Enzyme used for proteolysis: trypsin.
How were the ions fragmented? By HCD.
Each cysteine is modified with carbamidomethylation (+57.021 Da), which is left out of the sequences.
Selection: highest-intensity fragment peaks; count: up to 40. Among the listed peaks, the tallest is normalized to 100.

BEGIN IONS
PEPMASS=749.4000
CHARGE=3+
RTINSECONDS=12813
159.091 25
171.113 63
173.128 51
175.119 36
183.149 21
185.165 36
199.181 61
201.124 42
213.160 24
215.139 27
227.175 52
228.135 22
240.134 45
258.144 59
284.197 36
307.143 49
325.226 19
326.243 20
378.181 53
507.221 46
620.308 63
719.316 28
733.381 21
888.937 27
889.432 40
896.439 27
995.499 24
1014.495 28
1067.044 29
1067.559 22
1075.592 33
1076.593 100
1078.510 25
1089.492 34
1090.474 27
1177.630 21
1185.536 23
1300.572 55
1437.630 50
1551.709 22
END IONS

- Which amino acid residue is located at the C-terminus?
  Lysine, i.e. K.

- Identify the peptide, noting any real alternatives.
  1. IGSLVLLLHDSSDYLLEACK, confident

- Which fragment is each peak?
  y2+ +CK 307.143, y3+ +A 378.181, y4+ +E 507.221, y5+ +L 620.308, y6+ +L 733.381, y7+ +Y 896.439, y10+ +SSD 1185.536, y11+ +D 1300.572, y12+ +H 1437.630, y12++ 719.316, y15++ +LLL 888.937, y19++ 1067.044, b2+ +IG 171.113, b3+ +S 258.144, b3-H2O+ 240.134, internal SL-CO 173.128, internal LV-CO 185.165, internal LL-CO 199.181, internal SL 201.124, internal LV 213.160, internal LL 227.175, internal LVL 326.243, y15++ M+1 889.432

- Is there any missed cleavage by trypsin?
  The peptide contains none.

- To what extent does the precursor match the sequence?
  Theory gives m/z 749.3961; the error is then +5.2 ppm.

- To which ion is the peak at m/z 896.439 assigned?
  The identity of the m/z 896.439 peak is y7+: the last 7 residues (YLLEACK), charge 1+.

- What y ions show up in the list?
  y2, y3, y4, y5, y6, y7, y10, y11, y12, y15 and y19.